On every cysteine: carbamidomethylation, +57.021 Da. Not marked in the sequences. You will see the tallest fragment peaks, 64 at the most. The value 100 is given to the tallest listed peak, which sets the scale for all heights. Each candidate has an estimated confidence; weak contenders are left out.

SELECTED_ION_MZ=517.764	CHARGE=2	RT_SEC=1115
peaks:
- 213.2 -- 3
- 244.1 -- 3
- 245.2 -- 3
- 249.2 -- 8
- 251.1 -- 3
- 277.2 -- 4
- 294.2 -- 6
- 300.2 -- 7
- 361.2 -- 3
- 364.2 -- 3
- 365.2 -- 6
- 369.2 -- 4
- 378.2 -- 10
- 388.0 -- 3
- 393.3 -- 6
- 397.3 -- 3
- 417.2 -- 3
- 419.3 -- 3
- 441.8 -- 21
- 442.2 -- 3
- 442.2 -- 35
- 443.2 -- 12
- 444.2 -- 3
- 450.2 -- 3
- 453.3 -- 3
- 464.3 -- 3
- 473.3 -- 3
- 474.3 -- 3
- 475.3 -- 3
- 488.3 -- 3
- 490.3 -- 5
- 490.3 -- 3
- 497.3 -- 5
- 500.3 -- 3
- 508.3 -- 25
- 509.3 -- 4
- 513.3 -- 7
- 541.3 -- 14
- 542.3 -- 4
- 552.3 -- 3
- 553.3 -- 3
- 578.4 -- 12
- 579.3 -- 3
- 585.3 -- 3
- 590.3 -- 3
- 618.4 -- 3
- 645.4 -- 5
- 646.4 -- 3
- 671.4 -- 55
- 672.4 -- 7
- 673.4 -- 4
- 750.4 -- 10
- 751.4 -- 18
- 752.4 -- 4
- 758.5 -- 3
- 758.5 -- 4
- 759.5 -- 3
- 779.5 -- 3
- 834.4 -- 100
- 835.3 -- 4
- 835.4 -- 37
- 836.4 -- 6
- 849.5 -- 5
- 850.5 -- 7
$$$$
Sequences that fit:
#1 SLYYDVFK, 0.99
PTMs: none
Formula: C51H71N9O14
Calculated mass: 1033.5120 Da
Cleavages seen: 5 of 7
Measured neutral mass: 1033.513 Da
Termini: one end was not made by the enzyme
Residues the ladder does not order: S1-L2, F7-K8
Assigned peaks: {"y2-NH3": 277.2, "y2": 294.2, "b3": 364.2, "y3": 393.3, "y4-H2O": 490.3, "y4": 508.3, "y5": 671.4, "y5+i": 672.4, "y6": 834.4, "y6+i": 835.3}

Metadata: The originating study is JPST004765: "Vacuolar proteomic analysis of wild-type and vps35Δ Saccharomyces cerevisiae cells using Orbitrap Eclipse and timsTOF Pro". Taxonomy: Saccharomyces cerevisiae. Label-free proteomics of vacuoles isolated from wild-type and vps35Δ (retromer-deficient) Saccharomyces cerevisiae BY4741 cells harvested at stationary phase. The aim is to identify retromer cargoes that accumulate on vacuoles when retromer fails and that promote vacuolar membrane curvature linked to lipid droplet degradation. Sample details: strain: BY4741; material: isolated vacuoles; genotype: wild type; time: stationary phase. The protease here was trypsin. Low-resolution MS/MS; allow 0.5 m/z on fragment masses.